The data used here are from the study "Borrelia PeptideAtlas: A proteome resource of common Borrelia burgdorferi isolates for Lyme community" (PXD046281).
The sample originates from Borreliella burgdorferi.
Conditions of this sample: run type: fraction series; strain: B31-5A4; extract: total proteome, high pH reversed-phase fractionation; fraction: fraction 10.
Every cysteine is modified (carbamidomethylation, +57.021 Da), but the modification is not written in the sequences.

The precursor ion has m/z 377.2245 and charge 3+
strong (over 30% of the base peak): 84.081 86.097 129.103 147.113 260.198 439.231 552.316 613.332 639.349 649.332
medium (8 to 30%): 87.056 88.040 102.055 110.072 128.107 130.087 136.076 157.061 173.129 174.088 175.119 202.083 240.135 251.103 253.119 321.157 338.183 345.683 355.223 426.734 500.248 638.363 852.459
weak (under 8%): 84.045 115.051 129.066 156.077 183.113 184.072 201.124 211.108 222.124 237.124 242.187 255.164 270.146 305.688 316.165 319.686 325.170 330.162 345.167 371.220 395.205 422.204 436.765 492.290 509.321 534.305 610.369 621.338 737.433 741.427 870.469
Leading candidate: QIQKN(+0.98)KEIK (60%) or QIQ(+0.98)KNKEIK (25%) or Q(+0.98)IQKNKEIK (15%)
Matched peaks (top candidate): 129.103: y1-H2O, 613.332: b5, 86.097: immonium L/I, 147.113: y1, 260.198: y2, 84.081: immonium K-NH3, 130.087: y1-NH3, 852.459: b7-H2O, 102.055: immonium E, 426.734: b7-H2O 2+, 741.427: b6, 84.045: immonium E-H2O, 371.220: b6 2+, 242.187: y2-H2O, 870.469: b7